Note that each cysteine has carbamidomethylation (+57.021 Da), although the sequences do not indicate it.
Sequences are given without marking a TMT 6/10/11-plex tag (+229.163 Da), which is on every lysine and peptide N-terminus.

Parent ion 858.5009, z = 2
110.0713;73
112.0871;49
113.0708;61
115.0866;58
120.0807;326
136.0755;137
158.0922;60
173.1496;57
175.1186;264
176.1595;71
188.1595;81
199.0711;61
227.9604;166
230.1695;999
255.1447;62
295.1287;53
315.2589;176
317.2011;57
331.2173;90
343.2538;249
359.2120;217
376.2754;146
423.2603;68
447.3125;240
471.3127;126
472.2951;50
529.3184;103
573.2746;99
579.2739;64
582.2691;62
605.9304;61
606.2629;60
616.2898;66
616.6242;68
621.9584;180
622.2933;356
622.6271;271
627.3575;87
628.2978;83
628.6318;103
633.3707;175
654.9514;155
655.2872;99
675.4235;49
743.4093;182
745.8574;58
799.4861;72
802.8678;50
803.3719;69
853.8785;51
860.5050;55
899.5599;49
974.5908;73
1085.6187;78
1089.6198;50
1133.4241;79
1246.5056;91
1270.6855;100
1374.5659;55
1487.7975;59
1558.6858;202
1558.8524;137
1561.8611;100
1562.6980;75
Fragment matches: 376.2754 y1 +K, 447.3125 y2 +A, 675.4235 y4 +LD, 860.5050 y6 +GQ, 359.2120 b1 +E, 472.2951 b2 +L, 529.3184 b3 +G, 743.4093 b5 +VD, 331.2173 a1, 230.1695 cleaved tag
Sequence: ELGVDLGQLDAK, highly likely, 90%
Mods: only the fixed ones | Explained intensity: 27% | Precursor neutral mass: 1714.987 Da

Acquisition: The analysed material came from Drosophila melanogaster. Experimental condition: material: embryos; time: 18-24 h after egg laying; extract: anti-HA immunoprecipitation; mixed conditions: BRWD3-HA IP and Oregon-R control IP, 3 replicates each. The sample was digested using trypsin. Instrument: Orbitrap Fusion; fragmentation: HCD.